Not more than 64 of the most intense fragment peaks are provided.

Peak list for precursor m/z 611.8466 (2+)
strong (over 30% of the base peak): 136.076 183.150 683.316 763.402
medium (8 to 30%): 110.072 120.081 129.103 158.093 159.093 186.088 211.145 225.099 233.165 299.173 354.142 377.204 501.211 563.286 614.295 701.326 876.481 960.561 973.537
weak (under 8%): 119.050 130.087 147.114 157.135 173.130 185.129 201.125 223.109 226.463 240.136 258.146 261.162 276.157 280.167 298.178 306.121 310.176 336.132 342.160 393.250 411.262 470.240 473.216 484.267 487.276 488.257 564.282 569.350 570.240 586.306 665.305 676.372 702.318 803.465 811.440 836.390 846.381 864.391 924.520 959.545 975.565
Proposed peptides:
- NAILAVMSIYK: 99%
Chemical formula: C56H95N13O15S; Calculated mass: 1221.6791 Da; Error: -0.4 ppm; Share of listed intensity explained: 26%; Bonds covered: 5 of 10; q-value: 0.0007; Neutral mass: 1221.679 Da; Order not fixed by the main ion series: N1-A2, A5-I9
Annotation: 129.103 (y1-H2O), 130.087 (y1-NH3), 136.076 (imm Y), 147.114 (y1), 158.093 (a2), 186.088 (b2), 299.173 (b3), 310.176 (y2), 811.440 (y7), 924.520 (y8)

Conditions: Proteolysis: trypsin. The data were collected using HCD fragmentation.